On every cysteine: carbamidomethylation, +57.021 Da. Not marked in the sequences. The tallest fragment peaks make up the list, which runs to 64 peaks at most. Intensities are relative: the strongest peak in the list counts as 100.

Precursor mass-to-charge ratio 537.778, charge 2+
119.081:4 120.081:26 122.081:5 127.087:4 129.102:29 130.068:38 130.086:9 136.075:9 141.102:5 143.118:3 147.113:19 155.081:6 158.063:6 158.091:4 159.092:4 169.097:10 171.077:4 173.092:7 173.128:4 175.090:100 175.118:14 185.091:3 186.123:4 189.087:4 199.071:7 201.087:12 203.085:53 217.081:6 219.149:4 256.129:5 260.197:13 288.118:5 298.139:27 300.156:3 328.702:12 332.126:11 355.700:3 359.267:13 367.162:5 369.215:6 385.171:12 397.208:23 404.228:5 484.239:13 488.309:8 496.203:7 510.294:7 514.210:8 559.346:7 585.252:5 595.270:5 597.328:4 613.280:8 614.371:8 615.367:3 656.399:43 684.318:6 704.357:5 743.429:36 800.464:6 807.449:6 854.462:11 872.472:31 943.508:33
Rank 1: MAESPAEVLK (99%)
PTMs: none | Chemical formula: C46H79N11O16S | Theoretical neutral mass: 1073.5427 Da | Matched intensity: 70% | Bond coverage: 9 of 9 | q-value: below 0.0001 | Measured neutral mass: 1073.541 Da | Stretches of unproven order: none
Interpreted peaks:
| m/z | ion |
|---|---|
| 129.102 | y1-H2O |
| 130.086 | y1-NH3 |
| 141.102 | PA-CO internal |
| 147.113 | y1 |
| 169.097 | PA internal |
| 173.092 | AE-CO internal |
| 175.090 | a2 |
| 185.091 | SP internal |
| 189.087 | ES-CO internal |
| 199.071 | ES-H2O internal |
| 201.087 | AE internal |
| 203.085 | b2 |
| 217.081 | ES internal |
| 256.129 | SPA internal |
| 260.197 | y2 |
| 288.118 | AES internal |
| 298.139 | PAE internal |
| 300.156 | AEV internal |
| 328.702 | y6 2+ |
| 332.126 | b3 |
| 359.267 | y3 |
| 385.171 | AESP internal |
| 397.208 | PAEV internal |
| 488.309 | y4 |
| 510.294 | PAEVL internal |
| 559.346 | y5 |
| 656.399 | y6 |
| 743.429 | y7 |
| 854.462 | y8-H2O |
| 872.472 | y8 |
| 943.508 | y9 |

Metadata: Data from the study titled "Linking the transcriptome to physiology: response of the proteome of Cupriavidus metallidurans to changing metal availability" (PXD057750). The sample originates from Cupriavidus metallidurans CH34. The peptides come from proteins digested with trypsin. The instrument in this experiment was Orbitrap Exploris 480; ions were fragmented by HCD.